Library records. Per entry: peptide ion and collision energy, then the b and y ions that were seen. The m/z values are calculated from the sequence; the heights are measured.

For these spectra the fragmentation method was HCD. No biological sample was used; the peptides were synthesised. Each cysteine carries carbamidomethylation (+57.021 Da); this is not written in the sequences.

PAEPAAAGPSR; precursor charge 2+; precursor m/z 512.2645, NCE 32
169.10 47 b2
175.12 8 y1
298.14 54 b3
363.70 19 y8++
395.19 2 b4
416.23 14 y4
428.22 3 y9++
487.26 14 y5
537.27 4 b6
558.30 10 y6
629.34 12 y7
726.39 100 y8
855.43 22 y9
926.47 15 y10

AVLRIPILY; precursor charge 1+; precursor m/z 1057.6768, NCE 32
171.11 12 b2
182.08 2 y1
284.20 12 b3
295.17 13 y2
440.30 100 b4
505.30 33 y4
553.38 38 b5
618.39 6 y5
650.43 4 b6
763.52 12 b7
774.49 5 y6
876.60 35 b8
887.57 4 y7

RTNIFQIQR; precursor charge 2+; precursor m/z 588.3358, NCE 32
175.12 100 y1
243.15 2 b4++
258.16 4 b2
303.18 9 y2
316.68 12 b5++
372.20 11 b3
380.71 12 b6++
416.26 6 y3
437.25 3 b7++
485.28 31 b4
501.28 1 b8++
510.29 1 y8++
544.32 12 y4
632.35 31 b5
691.39 23 y5
760.41 47 b6
804.47 9 y6
873.49 27 b7
918.52 19 y7
1001.55 34 b8
1019.56 41 y8

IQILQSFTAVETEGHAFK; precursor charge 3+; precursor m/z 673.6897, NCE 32
147.11 8 y1
242.15 100 b2
294.18 7 y2
355.23 33 b3
365.22 9 y3
395.20 2 y7++
459.72 2 y8++
468.32 4 b4
502.28 7 y4
509.25 4 y9++
544.77 2 y10++
559.30 20 y5
595.30 4 y11++
596.38 4 b5
668.83 3 y12++
683.41 4 b6
688.34 11 y6
712.35 7 y13++
776.38 7 y14++
789.39 30 y7
830.48 2 b7
832.92 7 y15++
889.46 6 y16++
918.43 46 y8
1002.56 2 b9
1017.50 32 y9
1088.54 27 y10
1189.58 34 y11
1336.65 11 y12
1423.69 17 y13
1551.74 2 y14
1664.83 1 y15

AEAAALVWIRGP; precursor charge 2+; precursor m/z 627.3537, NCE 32
116.07 24 y1
173.09 29 y2
201.09 58 b2
272.12 61 b3
329.19 20 y3
343.16 30 b4
414.20 20 b5
442.28 22 y4
527.28 16 b6
626.35 6 b7
628.36 100 y5
727.42 95 y6
840.51 72 y7
911.55 60 y8
982.58 25 y9
1053.62 33 y10
1081.62 4 b10

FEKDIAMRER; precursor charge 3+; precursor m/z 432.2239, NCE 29
175.12 9 y1
277.12 6 b2
296.16 1 y4++
331.67 3 y5++
388.22 46 y6++
445.73 31 y7++
460.26 1 y3
509.78 100 y8++
520.24 2 b4
574.30 66 y9++
591.30 1 y4
662.34 1 y5
775.42 1 y6
890.45 1 y7
991.50 1 b8

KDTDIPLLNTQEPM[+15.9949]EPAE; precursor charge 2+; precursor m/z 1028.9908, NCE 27
148.06 2 y1
219.10 11 y2
244.13 7 b2
316.15 90 y3
345.18 3 b3
445.19 13 y4
460.20 12 b4
573.29 91 b5
592.23 2 y5
670.34 4 b6
689.28 100 y6
783.42 22 b7
806.90 1 b14++
818.32 12 y7
871.42 3 b15++
896.51 38 b8
919.95 1 b16++
946.38 4 y8
955.46 3 b17++
1010.55 14 b9
1047.43 6 y9
1111.60 6 b10
1161.47 6 y10
1239.66 7 b11
1274.56 2 y11
1368.70 22 b12
1484.69 9 y13
1741.83 1 b15

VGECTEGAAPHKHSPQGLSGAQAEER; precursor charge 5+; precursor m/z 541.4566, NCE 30
157.10 11 b2
175.12 10 y1
252.62 7 y4++
286.14 9 b3
304.16 31 y2
316.65 7 y5++
433.20 41 y3
446.17 6 b4
504.24 100 y4
509.25 3 y10++
532.27 5 y15+++
547.22 3 b5
573.28 2 y11++
581.93 4 b17+++
610.31 5 y17+++
619.63 8 b18+++
632.30 19 y5
648.64 8 b19+++
667.65 43 b20+++
691.33 30 b21+++
734.01 6 b22+++
847.39 2 y8
928.94 3 b18++
1000.97 3 b20++
1036.48 3 b21++

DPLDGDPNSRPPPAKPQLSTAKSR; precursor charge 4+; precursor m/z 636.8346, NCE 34
175.12 12 y1
213.09 44 b2
326.17 21 b3
441.20 13 b4
445.76 3 y8++
461.28 5 y4
494.28 89 y9++
498.22 7 b5
552.28 3 b16+++
558.33 8 y10++
562.33 7 y5
613.25 5 b6
631.29 4 b12++
642.38 3 y12++
644.70 100 y18+++
649.36 29 y6
683.04 5 y19+++
702.05 39 y20+++
739.43 10 y14++
740.39 69 y21+++
762.45 23 y7
778.08 34 y22+++
890.51 12 y8
966.54 9 y18++
987.56 39 y9